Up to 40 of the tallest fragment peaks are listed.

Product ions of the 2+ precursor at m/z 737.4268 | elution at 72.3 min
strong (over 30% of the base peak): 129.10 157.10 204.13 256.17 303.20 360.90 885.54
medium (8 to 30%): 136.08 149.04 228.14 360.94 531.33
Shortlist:
1. VGVADFELLNLVGK	90%
Modifications: none
Calculated mass: 1472.8239 Da
Precursor mass error: +10.3 ppm
Species: Dictyostelium discoideum
Measured neutral mass: 1472.839 Da
Peak identities: 204.13 y(2), 303.20 y(3), 885.54 y(8), 157.10 b(2), 256.17 b(3), 129.10 a(2), 228.14 LN internal

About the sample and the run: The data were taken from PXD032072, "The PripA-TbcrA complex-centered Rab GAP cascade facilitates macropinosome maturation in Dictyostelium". The biological material was derived from Dictyostelium discoideum. Proteins were digested with trypsin. Tandem mass spectra were obtained on Q Exactive by means of HCD fragmentation.